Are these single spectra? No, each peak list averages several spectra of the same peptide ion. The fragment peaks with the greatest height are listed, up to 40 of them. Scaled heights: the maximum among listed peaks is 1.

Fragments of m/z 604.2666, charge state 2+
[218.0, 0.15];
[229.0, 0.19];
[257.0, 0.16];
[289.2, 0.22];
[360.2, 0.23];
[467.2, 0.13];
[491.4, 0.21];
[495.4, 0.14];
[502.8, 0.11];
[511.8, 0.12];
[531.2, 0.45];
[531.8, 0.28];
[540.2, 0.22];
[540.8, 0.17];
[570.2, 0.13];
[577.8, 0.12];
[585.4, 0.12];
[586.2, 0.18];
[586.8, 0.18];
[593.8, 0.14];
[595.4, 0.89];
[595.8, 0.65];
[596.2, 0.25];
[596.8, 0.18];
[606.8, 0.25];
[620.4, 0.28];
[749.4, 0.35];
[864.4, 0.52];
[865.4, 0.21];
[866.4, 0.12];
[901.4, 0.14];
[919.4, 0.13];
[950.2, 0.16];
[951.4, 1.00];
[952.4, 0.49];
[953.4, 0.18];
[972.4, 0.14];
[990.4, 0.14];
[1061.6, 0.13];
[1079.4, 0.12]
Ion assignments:
- y3, 289.2
- y4, 360.2
- y5, 491.4
- y6, 620.4
- y7, 749.4
- y8, 864.4
- y9, 951.4
- y10++, 511.8
- y11, 1079.4
- y11++, 540.2
- b4, 257.0
- b10, 919.4
- b11, 990.4
- y11-H2O++, 531.2
- b7-H2O, 570.2
- b10-H2O, 901.4
- b11-H2O, 972.4
- p-H2O++, 595.4
- y8 iso1, 865.4
- y9 iso1, 952.4
Rank 1: GAGASDEEMAAAK
Estimated probability: 0.99
PTMs: none
Cleavages seen: 10 of 12
Residues the ladder does not order: G1-A2, A12-K13

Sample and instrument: Material from Danio rerio was analysed. Peptides were fragmented with CID. The fragment scans are low resolution (about ±0.5 m/z).